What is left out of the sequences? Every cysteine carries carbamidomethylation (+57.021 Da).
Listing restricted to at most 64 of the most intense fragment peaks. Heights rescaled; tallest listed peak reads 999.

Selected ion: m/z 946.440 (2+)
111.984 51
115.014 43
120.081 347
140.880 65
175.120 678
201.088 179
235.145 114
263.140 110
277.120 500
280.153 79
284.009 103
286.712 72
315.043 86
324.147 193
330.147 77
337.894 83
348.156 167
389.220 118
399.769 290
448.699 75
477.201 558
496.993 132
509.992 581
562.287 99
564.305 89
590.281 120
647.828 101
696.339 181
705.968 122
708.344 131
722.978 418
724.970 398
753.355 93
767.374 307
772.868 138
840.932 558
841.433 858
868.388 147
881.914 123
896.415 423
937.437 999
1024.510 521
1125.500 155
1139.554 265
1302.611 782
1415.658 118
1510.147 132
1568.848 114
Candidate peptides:
1. EAFQ[Deamidated]IYDKEASGYVDR (confidence 90%)
PTMs: deamidation on Q4
Backbone bonds with an ion: 12 of 15
Matched peaks:
111.984 51 none
115.014 43 none
120.081 347 imm(F)
140.880 65 none
175.120 678 y1
201.088 179 b2
235.145 114 int(YV-CO)
263.140 110 int(YV)
277.120 500 int(FQ[Deamidated])
280.153 79 none
284.009 103 none
286.712 72 none
315.043 86 none
324.147 193 none
330.147 77 b3-H2O
337.894 83 none
348.156 167 b3
389.220 118 y3
399.769 290 none
448.699 75 none
477.201 558 b4
496.993 132 none
509.992 581 none
562.287 99 a5
564.305 89 none
590.281 120 b5
647.828 101 none
696.339 181 y6
705.968 122 none
708.344 131 y12^2
722.978 418 none
724.970 398 none
753.355 93 b6
767.374 307 y7
772.868 138 y13^2
840.932 558 none
841.433 858 none
868.388 147 b7
881.914 123 y15^2
896.415 423 y8
937.437 999 parent-H2O^2
1024.510 521 y9
1125.500 155 b9
1139.554 265 y10
1302.611 782 y11
1415.658 118 y12
1510.147 132 none
1568.848 114 none

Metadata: The sample was taken from Homo sapiens. The protein sample was treated with trypsin for digestion. Frag. method: HCD.